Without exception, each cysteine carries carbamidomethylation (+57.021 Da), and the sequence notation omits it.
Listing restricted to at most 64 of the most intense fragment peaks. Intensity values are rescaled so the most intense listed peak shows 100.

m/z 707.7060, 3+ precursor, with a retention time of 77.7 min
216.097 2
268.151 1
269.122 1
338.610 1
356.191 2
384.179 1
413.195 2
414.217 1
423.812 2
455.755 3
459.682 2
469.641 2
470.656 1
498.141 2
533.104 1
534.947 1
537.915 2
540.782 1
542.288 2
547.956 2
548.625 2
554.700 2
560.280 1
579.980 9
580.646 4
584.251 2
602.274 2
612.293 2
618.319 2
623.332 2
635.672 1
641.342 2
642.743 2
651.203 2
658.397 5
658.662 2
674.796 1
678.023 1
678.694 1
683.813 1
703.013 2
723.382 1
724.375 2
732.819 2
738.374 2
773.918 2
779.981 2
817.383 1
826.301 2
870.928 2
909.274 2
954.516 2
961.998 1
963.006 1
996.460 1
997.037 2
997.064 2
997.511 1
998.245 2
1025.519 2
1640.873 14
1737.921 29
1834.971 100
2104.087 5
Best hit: AGASPPPVSELDRADAWLLR
Confidence: very likely
Runners-up: none found
Modified residues: none; Calculated monoisotopic mass: 2120.1015 Da; Matched intensity: 62%; Cleavages seen: 7 of 19; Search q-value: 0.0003; Protein: Transmembrane protein 160 (TMEM160, Q24JY6); Position in protein: 45-64; Taxon: Bos taurus; Measured neutral mass: 2120.096 Da
Annotated peaks: 216.097 [int(GAS)]; 269.122 [b4-H2O]; 414.217 [y7-NH3^2]; 560.280 [b7-H2O]; 623.332 [int(PPVSEL)]; 641.342 [y17^3]; 658.397 [y5]; 997.037 [y18^2]; 1025.519 [y19^2]; 1640.873 [y14]; 1737.921 [y15]; 1834.971 [y16]

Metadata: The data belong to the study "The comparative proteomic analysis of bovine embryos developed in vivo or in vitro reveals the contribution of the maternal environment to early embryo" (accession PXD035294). The biological source of the sample is Bos taurus. The study compares the proteome of bovine embryos developed in vivo (recovered from superovulated, inseminated donors) with embryos produced in vitro, to assess the maternal contribution to early development. Pools of 4 grade-1 embryos at five stages (4-6 cell, 8-12 cell, morula, compact morula, blastocyst) were analysed by label-free quantitative nanoLC-MS/MS, with 3-4 pools per origin and stage. Experimental condition: material: pool of 4 embryos; time: 8-12 cell stage. The digestion used trypsin. Measurements were performed with timsTOF as the instrument.